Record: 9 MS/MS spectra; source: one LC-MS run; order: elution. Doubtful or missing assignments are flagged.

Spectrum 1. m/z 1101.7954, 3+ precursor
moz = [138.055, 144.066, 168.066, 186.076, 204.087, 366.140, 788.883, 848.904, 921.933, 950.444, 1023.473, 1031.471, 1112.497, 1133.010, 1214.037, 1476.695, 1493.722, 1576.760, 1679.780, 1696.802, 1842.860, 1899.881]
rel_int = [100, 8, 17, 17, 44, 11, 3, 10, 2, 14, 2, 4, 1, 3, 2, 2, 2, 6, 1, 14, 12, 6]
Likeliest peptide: unassigned
Precursor neutral mass: 3302.364 Da

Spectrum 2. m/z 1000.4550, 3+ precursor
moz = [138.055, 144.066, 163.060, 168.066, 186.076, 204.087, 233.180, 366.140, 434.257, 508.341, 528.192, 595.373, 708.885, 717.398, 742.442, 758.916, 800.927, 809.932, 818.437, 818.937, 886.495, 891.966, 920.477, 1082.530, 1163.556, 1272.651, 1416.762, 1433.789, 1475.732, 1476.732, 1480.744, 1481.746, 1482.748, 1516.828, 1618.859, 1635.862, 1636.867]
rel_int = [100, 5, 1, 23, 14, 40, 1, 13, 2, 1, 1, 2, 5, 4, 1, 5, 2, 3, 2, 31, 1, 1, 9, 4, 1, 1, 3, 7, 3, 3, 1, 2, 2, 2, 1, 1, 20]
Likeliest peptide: (+304.21)-EN(+1565.56)GSFSGK(+304.21)
Chance of being right: 0.90
Formula: C110[13C]14H201N15[15N]4O64; Intensity explained: 88%; Precursor neutral mass: 2998.343 Da
Peak assignments: 508.341 is y2, 595.373 is y3, 742.442 is y4, 886.495 is y6, 434.257 is b1, 138.055 is HexNAc fragment oxonium, 144.066 is HexNAc fragment oxonium, 168.066 is HexNAc-2H2O oxonium, 186.076 is HexNAc-H2O oxonium, 204.087 is HexNAc oxonium, 366.140 is HexHexNAc oxonium, 528.192 is Hex2HexNAc oxonium, 717.398 is Y0^2, 818.937 is Y1^2, 891.966 is Y1+Fuc^2, 920.477 is Y2^2, 1082.530 is Y4^2, 1163.556 is Y5^2, 1433.789 is Y0, 1636.867 is Y1

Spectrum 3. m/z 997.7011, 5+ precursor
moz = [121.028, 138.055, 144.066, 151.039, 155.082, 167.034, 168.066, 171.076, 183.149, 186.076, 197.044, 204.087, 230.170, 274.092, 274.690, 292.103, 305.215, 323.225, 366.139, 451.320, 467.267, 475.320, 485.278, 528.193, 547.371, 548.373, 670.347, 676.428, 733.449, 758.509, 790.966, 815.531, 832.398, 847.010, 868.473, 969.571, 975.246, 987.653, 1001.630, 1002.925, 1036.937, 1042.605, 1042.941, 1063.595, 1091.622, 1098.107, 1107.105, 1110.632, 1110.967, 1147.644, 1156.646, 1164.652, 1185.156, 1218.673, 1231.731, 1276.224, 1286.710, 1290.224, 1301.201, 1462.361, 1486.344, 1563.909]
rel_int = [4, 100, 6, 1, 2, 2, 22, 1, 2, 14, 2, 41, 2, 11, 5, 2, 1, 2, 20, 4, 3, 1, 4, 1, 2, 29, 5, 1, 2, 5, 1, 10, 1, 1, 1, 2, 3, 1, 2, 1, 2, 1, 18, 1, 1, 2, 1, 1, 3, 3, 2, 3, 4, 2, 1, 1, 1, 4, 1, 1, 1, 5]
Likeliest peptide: (+304.21)-K(+304.21)LHINHNN(+2059.73)LTESVGPLPK(+304.21) selected as M+1
Chance of being right: 0.90
Formula: C192[13C]21H351N35[15N]6O92; Intensity explained: 84%; Precursor neutral mass: 4983.469 Da (M+1 peak)
Peak assignments: 451.320 is y1, 548.373 is y2, 274.690 is y2^2, 758.509 is y4, 815.531 is y5, 1001.630 is y7, 1231.731 is y9, 987.653 is b3, 676.428 is b6^2, 733.449 is b7^2, 847.010 is b9^2, 138.055 is HexNAc fragment oxonium, 144.066 is HexNAc fragment oxonium, 168.066 is HexNAc-2H2O oxonium, 186.076 is HexNAc-H2O oxonium, 204.087 is HexNAc oxonium, 274.092 is NeuAc-H2O oxonium, 292.103 is NeuAc oxonium, 366.139 is HexHexNAc oxonium, 528.193 is Hex2HexNAc oxonium, 975.246 is Y0^3, 1042.941 is Y1^3, 1091.622 is Y1+Fuc^3, 1110.632 is Y2^3, 1164.652 is Y3^3, 1218.673 is Y4^3, 1462.361 is Y0^2, 1563.909 is Y1^2, 155.082 is int GP, 305.215 is tag ion, 1110.967 is Y2^3 M+1

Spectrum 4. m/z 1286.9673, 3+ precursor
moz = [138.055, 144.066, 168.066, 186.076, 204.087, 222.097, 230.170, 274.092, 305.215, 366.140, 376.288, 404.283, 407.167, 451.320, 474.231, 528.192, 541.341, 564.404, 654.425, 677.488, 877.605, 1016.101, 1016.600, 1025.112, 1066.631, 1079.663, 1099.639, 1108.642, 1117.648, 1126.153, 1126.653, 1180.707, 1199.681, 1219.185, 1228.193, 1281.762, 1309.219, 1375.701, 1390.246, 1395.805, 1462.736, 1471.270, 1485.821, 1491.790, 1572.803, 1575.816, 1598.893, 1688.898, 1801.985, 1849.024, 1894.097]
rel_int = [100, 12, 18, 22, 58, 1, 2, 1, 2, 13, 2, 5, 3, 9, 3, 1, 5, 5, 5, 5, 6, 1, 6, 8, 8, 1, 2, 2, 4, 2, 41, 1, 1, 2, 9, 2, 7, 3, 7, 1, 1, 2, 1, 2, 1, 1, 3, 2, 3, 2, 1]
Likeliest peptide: (+304.21)-VHIN(+1809.67)TTSDSILLK(+304.21)
Chance of being right: 0.90
Formula: C149[13C]14H274N24[15N]4O76; Intensity explained: 86%; Precursor neutral mass: 3857.880 Da
Peak assignments: 451.320 is y1, 564.404 is y2, 677.488 is y3, 877.605 is y5, 1079.663 is y7, 1180.707 is y8, 1281.762 is y9, 1395.805 is y10, 404.283 is b1, 541.341 is b2, 654.425 is b3, 1485.821 is b11, 376.288 is a1, 138.055 is HexNAc fragment oxonium, 144.066 is HexNAc fragment oxonium, 168.066 is HexNAc-2H2O oxonium, 186.076 is HexNAc-H2O oxonium, 204.087 is HexNAc oxonium, 366.140 is HexHexNAc oxonium, 528.192 is Hex2HexNAc oxonium, 1025.112 is Y0^2, 1126.653 is Y1^2, 1199.681 is Y1+Fuc^2, 1228.193 is Y2^2, 1309.219 is Y3^2, 1390.246 is Y4^2, 1471.270 is Y5^2, 305.215 is tag ion

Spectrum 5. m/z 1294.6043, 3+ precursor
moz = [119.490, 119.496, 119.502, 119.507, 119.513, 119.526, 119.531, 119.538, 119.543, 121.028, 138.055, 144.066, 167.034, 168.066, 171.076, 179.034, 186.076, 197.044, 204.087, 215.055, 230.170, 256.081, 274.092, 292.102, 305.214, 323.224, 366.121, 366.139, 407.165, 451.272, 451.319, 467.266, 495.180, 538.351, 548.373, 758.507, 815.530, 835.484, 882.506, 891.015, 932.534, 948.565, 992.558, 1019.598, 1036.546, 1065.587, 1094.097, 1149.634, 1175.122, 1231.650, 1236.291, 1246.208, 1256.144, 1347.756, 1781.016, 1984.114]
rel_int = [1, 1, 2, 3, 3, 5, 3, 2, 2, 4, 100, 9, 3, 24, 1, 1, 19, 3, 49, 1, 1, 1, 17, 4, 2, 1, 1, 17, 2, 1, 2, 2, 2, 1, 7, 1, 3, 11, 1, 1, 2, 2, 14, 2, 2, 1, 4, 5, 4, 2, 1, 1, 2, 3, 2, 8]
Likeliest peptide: (+304.21)-N(+2100.76)ETLALPAESK(+304.21)
Chance of being right: 0.90
Formula: C147[13C]14H267N21[15N]4O82; Intensity explained: 80%; Precursor neutral mass: 3880.791 Da
Peak assignments: 451.319 is y1, 538.351 is y2, 835.484 is y5, 948.565 is y6, 1019.598 is y7, 138.055 is HexNAc fragment oxonium, 144.066 is HexNAc fragment oxonium, 168.066 is HexNAc-2H2O oxonium, 186.076 is HexNAc-H2O oxonium, 204.087 is HexNAc oxonium, 274.092 is NeuAc-H2O oxonium, 292.102 is NeuAc oxonium, 366.139 is HexHexNAc oxonium, 891.015 is Y0^2, 992.558 is Y1^2, 1065.587 is Y1+Fuc^2, 1094.097 is Y2^2, 1175.122 is Y3^2, 1256.144 is Y4^2, 1781.016 is Y0, 1984.114 is Y1, 305.214 is tag ion

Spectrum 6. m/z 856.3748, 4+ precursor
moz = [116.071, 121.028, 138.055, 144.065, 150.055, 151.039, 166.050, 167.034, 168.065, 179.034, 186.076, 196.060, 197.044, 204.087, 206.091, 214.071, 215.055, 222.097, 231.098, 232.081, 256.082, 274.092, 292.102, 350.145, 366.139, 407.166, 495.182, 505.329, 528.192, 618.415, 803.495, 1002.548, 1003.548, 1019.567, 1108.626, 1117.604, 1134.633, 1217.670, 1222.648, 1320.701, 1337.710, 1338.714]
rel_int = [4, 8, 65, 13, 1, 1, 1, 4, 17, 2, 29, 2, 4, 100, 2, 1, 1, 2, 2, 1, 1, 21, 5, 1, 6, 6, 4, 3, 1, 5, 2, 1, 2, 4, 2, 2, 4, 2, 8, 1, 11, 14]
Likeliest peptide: (+304.21)-SIINATDP with an N-glycan of about 2288 Da, composition not settled
Chance of being right: 0.90
Precursor neutral mass: 3421.470 Da
Peak assignments: 116.071 is y1, 231.098 is y2, 505.329 is b2, 618.415 is b3, 803.495 is b5, 1019.567 is b7, 1002.548 is b7-NH3, 138.055 is HexNAc fragment oxonium, 144.065 is HexNAc fragment oxonium, 168.065 is HexNAc-2H2O oxonium, 186.076 is HexNAc-H2O oxonium, 204.087 is HexNAc oxonium, 274.092 is NeuAc-H2O oxonium, 292.102 is NeuAc oxonium, 366.139 is HexHexNAc oxonium, 528.192 is Hex2HexNAc oxonium, 1134.633 is Y0, 1337.710 is Y1, 1003.548 is b7-NH3 M+1, 1338.714 is Y1 M+1

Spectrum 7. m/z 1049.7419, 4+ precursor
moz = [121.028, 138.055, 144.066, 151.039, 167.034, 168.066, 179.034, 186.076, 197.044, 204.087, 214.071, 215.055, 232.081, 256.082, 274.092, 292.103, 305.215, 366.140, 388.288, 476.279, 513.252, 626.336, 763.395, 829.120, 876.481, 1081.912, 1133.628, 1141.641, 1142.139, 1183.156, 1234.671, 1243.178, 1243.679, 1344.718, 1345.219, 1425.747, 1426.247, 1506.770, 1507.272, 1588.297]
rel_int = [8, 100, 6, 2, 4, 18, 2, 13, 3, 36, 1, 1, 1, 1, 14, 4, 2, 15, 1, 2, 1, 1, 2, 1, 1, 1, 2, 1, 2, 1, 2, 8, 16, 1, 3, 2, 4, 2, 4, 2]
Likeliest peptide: (+304.21)-NSFN(+1913.68)ISNLLVLHLSHNR
Chance of being right: 0.90
Formula: C168[13C]7H284N34[15N]2O81; Intensity explained: 88%; Precursor neutral mass: 4194.938 Da
Peak assignments: 513.252 is y4, 626.336 is y5, 763.395 is y6, 876.481 is y7, 138.055 is HexNAc fragment oxonium, 144.066 is HexNAc fragment oxonium, 168.066 is HexNAc-2H2O oxonium, 186.076 is HexNAc-H2O oxonium, 204.087 is HexNAc oxonium, 274.092 is NeuAc-H2O oxonium, 292.103 is NeuAc oxonium, 366.140 is HexHexNAc oxonium, 829.120 is Y1^3, 1141.641 is Y0^2, 1243.178 is Y1^2, 1344.718 is Y2^2, 1425.747 is Y3^2, 1506.770 is Y4^2, 305.215 is tag ion, 1142.139 is Y0^2 M+1, 1243.679 is Y1^2 M+1, 1345.219 is Y2^2 M+1, 1426.247 is Y3^2 M+1, 1507.272 is Y4^2 M+1

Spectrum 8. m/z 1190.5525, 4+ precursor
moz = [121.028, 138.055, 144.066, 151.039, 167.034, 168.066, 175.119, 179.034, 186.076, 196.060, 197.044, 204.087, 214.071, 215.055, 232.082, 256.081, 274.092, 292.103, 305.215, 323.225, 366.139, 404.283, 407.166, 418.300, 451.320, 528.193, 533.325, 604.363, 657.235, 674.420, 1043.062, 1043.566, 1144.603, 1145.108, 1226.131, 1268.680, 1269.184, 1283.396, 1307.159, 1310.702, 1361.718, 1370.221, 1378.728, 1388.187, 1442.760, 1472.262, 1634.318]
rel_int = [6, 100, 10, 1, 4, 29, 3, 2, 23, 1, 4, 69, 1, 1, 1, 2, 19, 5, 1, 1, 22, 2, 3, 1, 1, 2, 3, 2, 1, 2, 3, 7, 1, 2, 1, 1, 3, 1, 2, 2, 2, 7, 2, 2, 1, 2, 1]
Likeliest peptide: (+304.21)-LDAPTNLQFVNETDSTVLVR, glycosylated (about 2223 Da of glycan, composition uncertain)
Chance of being right: 0.90
Precursor neutral mass: 4758.181 Da
Peak assignments: 175.119 is y1, 674.420 is y6, 418.300 is b1, 533.325 is b2, 604.363 is b3, 1361.718 is y12-H2O, 138.055 is HexNAc fragment oxonium, 144.066 is HexNAc fragment oxonium, 168.066 is HexNAc-2H2O oxonium, 186.076 is HexNAc-H2O oxonium, 204.087 is HexNAc oxonium, 366.139 is HexHexNAc oxonium, 528.193 is Hex2HexNAc oxonium, 1268.680 is Y0^2, 1370.221 is Y1^2, 305.215 is tag ion, 1269.184 is Y0^2 M+1

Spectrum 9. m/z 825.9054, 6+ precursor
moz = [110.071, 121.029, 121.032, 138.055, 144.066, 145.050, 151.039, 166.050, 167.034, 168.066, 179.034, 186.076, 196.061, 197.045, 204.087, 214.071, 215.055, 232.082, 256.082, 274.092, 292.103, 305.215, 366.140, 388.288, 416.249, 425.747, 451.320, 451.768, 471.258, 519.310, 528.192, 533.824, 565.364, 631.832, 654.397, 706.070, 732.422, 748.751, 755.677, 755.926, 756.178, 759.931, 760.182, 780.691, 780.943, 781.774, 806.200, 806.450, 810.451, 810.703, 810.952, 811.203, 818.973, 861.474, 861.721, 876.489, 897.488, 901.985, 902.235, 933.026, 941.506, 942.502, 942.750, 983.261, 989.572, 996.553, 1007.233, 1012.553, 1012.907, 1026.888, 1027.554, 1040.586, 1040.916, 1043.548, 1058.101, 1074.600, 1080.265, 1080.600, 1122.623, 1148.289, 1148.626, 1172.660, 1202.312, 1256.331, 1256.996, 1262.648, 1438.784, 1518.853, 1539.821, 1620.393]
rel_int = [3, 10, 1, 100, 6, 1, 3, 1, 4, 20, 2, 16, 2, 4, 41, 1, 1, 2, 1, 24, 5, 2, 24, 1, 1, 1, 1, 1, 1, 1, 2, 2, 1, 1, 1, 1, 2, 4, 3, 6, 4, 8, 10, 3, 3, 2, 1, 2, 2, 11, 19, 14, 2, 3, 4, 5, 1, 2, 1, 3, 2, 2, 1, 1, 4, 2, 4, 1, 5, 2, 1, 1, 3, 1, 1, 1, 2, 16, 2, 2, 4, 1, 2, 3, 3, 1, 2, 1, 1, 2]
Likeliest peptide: unknown
Precursor neutral mass: 4949.389 Da

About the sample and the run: Biological source: Homo sapiens. The sample: material: aortic valve leaflet; extract: guanidine HCl extract, glycopeptide enriched (HILIC-Z); multiplexed groups: control valve, noncalcified and calcified regions of diseased valve, pooled reference. Peptides were produced with trypsin as the protease. The peptide ions were fragmented by HCD; the mass spectrometer was Orbitrap Ascend.